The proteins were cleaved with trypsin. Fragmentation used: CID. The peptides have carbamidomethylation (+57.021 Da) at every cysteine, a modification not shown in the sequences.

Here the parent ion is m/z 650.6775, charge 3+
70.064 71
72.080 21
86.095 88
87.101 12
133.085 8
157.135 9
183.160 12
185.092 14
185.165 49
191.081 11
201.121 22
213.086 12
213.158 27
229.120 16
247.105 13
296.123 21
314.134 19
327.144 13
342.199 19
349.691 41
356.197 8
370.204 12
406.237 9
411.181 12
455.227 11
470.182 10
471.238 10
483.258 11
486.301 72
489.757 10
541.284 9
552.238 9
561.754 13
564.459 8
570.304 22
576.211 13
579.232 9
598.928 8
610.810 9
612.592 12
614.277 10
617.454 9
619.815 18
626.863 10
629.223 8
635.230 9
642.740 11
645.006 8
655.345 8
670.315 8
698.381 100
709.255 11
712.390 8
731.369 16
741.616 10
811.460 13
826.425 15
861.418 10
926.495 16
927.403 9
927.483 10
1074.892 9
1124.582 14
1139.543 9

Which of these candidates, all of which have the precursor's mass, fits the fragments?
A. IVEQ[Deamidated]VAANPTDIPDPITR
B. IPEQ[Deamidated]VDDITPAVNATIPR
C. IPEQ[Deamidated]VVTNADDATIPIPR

Answer: A

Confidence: 99%
Annotation:
m/z 70.064: immonium P
m/z 72.080: immonium V
m/z 86.095: immonium L/I
m/z 185.092: PD-CO internal
m/z 185.165: a2+
m/z 213.086: PD internal
m/z 213.158: b2+
m/z 296.123: PTD-H2O internal
m/z 314.134: PTD internal
m/z 342.199: b3+
m/z 349.691: y6++
m/z 406.237: y7++
m/z 455.227: y8-NH3++
m/z 471.238: b4+
m/z 486.301: y4+
m/z 570.304: b5+
m/z 610.810: y11-H2O++
m/z 619.815: y11++
m/z 645.006: precursor-NH3+++
m/z 655.345: y12++
m/z 698.381: y6+
m/z 712.390: b7+
m/z 731.369: y14-H2O++
m/z 811.460: y7+
m/z 826.425: b8+
m/z 926.495: y8+
m/z 1124.582: y10+
m/z 1139.543: b11+